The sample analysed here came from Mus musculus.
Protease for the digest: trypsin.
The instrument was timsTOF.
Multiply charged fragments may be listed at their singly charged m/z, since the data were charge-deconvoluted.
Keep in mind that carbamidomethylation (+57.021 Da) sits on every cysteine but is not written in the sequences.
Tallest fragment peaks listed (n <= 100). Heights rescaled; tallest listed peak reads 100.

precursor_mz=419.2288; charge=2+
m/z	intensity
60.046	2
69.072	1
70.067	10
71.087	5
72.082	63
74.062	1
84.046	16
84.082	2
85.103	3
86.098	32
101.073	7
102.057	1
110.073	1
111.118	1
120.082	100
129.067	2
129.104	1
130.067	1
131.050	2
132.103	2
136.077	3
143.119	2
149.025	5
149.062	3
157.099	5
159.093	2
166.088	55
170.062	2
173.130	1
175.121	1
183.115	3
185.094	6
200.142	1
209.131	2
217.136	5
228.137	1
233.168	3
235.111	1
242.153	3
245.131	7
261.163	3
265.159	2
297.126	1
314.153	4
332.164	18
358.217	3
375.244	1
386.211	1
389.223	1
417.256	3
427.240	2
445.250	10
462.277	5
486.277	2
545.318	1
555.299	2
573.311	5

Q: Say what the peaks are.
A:
| m/z | ion |
|---|---|
| 166.088 | y1 +F |
| 265.159 | y2 +V |
| 185.094 | b2 +SP |
| 332.164 | b3 +F |
| 445.250 | b4 +L |
| 573.311 | b5 +Q |
| 314.153 | b3-H2O |
| 427.240 | b4-H2O |
| 555.299 | b5-H2O |
| 60.046 | a1 |
| 157.099 | a2 |
| 417.256 | a4 |
| 545.318 | a5 |
| 200.142 | int QV-CO |
| 217.136 | int PF-CO |
| 228.137 | int QV |
| 233.168 | int FL-CO |
| 242.153 | int LQ |
| 245.131 | int PF |
| 261.163 | int FL |
| 358.217 | int PFL |
| 389.223 | int FLQ |
| 486.277 | int PFLQ |
| 70.067 | imm(P) |
| 72.082 | imm(V) |
| 84.046 | imm(Q-NH3) |
| 86.098 | imm(L/I) |
| 101.073 | imm(Q) |
| 120.082 | imm(F) |

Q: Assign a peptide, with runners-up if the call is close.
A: SPFLQVF
Confidence: 90%

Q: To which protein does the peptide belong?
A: Protein transport protein Sec23A (Sec23a, Q01405), residues 587 to 593 (not unique: other genes encoding it, 1).

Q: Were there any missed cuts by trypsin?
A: Missed sites: 0.